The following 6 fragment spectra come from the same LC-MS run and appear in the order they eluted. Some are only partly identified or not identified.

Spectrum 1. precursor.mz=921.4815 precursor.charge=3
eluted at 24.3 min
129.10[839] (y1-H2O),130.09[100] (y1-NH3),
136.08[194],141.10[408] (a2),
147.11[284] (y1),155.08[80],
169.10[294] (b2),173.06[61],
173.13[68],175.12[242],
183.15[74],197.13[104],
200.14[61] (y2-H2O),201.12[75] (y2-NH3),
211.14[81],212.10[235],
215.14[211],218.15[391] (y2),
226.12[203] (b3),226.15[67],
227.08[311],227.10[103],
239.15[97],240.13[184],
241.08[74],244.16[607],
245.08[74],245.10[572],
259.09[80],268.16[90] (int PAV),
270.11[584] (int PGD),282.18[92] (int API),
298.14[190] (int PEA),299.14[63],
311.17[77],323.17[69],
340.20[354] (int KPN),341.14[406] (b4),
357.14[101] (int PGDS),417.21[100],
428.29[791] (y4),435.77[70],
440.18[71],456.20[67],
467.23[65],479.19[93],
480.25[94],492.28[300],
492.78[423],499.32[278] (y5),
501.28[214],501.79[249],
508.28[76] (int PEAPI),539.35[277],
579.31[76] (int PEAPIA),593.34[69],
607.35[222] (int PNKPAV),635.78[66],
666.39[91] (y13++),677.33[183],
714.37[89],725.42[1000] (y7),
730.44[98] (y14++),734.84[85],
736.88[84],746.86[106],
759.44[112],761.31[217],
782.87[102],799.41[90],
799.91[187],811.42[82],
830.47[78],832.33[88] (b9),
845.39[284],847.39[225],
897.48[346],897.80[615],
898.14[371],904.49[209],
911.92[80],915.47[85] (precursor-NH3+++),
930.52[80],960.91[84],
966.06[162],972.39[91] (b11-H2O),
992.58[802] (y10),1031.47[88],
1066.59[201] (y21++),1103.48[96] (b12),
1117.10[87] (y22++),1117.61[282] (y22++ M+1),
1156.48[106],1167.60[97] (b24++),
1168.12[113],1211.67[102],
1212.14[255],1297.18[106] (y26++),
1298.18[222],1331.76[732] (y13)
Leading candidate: APGDSTTSDASLAQKPNKPAVPEAPIAK picked at isotope +1
Reliability: leaning
Other contenders: APGDSTTSDASLAQ[+0.9840]KPNKPAVPEAPIAK (doubtful)
Organism: Homo sapiens

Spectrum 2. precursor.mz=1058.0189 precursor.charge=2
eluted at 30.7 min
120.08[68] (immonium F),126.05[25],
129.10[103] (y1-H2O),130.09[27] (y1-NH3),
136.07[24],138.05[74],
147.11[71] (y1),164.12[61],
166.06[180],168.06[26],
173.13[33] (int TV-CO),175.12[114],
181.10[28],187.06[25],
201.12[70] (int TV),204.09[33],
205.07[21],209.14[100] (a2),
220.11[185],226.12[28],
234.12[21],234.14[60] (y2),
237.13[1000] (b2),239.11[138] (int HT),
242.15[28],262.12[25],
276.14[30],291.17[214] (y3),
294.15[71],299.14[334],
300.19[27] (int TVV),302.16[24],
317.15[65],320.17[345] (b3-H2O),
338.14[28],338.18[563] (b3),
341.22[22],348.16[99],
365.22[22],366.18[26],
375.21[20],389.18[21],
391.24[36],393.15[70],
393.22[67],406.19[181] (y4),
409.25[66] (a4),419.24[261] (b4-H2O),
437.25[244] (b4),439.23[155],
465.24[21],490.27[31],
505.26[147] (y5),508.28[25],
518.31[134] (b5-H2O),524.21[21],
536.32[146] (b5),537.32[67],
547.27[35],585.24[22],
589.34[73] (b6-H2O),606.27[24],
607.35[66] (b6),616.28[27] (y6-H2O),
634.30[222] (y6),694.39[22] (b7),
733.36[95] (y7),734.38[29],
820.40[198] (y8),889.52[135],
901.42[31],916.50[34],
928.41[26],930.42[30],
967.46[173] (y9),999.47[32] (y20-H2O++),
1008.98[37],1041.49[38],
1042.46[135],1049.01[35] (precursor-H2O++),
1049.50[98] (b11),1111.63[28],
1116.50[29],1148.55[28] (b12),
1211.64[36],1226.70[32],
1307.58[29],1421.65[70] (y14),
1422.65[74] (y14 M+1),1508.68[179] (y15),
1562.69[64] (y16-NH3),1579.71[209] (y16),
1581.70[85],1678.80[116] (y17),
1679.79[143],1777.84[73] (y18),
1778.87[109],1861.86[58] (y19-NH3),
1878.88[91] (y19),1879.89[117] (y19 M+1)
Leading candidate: VHTVVASNN[-17.0265]GSVFSVEVDGSK
Reliability: tentative
Other contenders: VHTVVASN[-17.0265]NGSVFSVEVDGSK (doubtful)

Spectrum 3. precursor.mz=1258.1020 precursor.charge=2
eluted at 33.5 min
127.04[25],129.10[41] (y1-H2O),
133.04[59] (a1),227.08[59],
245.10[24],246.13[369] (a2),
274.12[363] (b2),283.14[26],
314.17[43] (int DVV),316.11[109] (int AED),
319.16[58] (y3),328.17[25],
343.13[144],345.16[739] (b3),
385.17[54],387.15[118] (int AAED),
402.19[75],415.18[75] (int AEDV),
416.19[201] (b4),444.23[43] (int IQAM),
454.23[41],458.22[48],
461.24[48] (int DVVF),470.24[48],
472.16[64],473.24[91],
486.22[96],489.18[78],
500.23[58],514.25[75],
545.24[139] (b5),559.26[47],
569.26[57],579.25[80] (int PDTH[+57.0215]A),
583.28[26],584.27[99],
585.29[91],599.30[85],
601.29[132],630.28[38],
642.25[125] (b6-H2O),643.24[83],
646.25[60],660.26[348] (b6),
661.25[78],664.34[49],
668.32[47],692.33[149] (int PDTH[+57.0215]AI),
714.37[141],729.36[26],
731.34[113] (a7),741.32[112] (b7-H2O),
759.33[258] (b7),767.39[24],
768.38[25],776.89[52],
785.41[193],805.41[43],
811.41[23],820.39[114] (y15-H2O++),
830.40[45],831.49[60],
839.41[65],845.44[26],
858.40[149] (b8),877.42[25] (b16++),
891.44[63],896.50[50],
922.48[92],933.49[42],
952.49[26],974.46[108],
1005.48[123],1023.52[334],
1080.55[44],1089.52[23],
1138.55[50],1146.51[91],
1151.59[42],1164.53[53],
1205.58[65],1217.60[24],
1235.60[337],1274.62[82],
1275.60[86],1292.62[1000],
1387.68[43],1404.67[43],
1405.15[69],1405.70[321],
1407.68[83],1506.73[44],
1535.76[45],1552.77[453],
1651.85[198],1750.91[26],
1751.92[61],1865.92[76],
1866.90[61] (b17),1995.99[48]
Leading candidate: C[+57.0215]LAAEDVVFIGPDTH[+57.0215]AIQAMGDK
Reliability: leaning

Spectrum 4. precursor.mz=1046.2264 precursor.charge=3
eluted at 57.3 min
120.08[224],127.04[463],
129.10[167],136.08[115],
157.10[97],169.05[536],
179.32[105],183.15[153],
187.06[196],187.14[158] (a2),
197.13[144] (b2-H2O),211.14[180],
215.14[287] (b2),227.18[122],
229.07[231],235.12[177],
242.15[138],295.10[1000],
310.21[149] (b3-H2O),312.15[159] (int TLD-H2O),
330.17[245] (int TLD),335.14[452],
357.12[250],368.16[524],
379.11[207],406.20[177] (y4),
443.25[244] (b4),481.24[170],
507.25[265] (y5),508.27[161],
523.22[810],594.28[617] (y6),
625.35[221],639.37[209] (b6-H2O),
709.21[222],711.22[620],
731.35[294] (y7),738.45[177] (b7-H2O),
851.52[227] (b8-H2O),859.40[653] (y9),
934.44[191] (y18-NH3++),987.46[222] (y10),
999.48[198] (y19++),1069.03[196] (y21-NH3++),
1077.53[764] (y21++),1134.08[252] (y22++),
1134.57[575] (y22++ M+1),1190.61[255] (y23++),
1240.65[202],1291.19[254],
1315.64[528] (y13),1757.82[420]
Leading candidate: LTLDLTVLLGVLQGQQQSLQQGAHSTGSSR picked at isotope +1
Reliability: tentative
Other contenders: LTLDLTVLLGVLQGQ[+0.9840]QQSLQQGAHSTGSSR (doubtful); LTLDLTVLLGVLQGQQQ[+0.9840]SLQQGAHSTGSSR (doubtful); LTLDLTVLLGVLQGQQ[+0.9840]QSLQQGAHSTGSSR (doubtful)
Organism: Homo sapiens

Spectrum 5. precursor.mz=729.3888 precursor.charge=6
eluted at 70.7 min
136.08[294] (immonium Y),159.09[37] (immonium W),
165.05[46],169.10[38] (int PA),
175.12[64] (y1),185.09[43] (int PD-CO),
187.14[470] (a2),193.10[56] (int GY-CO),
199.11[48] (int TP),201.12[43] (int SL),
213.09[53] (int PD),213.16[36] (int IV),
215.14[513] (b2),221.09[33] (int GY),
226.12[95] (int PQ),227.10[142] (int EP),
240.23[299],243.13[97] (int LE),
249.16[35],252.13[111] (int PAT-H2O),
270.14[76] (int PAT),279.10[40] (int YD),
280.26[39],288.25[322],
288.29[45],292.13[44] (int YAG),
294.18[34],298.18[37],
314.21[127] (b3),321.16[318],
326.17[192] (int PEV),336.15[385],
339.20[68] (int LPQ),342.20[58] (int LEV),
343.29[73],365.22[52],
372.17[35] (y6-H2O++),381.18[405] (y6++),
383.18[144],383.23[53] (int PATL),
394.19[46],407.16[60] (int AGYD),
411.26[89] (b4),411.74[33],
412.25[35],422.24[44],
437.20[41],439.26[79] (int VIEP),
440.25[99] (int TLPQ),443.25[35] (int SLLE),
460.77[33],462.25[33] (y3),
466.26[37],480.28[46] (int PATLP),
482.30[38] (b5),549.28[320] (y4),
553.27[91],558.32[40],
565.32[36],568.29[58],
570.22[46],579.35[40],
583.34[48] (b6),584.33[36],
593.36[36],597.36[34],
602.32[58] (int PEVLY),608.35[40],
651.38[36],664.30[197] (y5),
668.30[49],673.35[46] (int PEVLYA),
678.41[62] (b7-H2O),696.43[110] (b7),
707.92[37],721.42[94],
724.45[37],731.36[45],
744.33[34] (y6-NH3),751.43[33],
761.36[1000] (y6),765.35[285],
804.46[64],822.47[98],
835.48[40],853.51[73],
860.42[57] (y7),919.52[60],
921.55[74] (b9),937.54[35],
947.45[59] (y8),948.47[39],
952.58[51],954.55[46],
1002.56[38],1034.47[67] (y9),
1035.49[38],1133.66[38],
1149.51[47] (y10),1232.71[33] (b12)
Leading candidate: TIVPATLPQLTPTLVSLLEVIEPEVLYAGYDSSVPDSTWR picked at isotope +1
Reliability: fairly confident
Theoretical neutral mass: 4369.2985 Da; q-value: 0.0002; Organism: Homo sapiens

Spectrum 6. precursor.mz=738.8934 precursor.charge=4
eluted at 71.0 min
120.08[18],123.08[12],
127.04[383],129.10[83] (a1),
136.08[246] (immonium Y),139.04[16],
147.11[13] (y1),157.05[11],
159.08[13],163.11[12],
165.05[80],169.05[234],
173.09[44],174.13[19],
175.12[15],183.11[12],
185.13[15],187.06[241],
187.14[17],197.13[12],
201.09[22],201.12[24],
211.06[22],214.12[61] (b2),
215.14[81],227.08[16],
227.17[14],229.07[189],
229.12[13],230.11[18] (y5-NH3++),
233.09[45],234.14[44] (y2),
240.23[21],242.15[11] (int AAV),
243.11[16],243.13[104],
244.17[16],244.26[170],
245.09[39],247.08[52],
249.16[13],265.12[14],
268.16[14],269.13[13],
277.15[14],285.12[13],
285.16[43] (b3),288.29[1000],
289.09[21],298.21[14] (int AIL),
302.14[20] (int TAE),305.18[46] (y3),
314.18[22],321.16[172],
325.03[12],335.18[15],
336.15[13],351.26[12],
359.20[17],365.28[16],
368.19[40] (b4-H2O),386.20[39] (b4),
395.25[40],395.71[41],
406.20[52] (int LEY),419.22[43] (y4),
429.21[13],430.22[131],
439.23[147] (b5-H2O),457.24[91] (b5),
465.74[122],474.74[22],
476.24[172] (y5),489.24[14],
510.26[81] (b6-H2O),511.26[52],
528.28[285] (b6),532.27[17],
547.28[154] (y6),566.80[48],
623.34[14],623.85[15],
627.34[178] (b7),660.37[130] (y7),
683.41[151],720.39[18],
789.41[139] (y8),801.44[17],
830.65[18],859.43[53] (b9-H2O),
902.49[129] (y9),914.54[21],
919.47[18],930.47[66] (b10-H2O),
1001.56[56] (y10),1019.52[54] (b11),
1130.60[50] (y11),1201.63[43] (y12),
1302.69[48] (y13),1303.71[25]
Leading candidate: [+57.0215]-VGATAAVYSAAILEYLTAEVLELAGNASK
Reliability: leaning

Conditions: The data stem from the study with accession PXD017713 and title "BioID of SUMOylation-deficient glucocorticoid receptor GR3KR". This one is from Homo sapiens. Recorded for this sample: strain: Flp-In 293 T-REx; material: cells; genotype: BirA*-GR3KR SUMOylation-deficient glucocorticoid receptor (K277,293,703R), tetracycline-inducible; treatment: dexamethasone; time: 6 h; extract: Strep-Tactin biotin pull-down. Digestion: trypsin. The fragmentation method was HCD, and the measurements were made on LTQ Orbitrap Elite.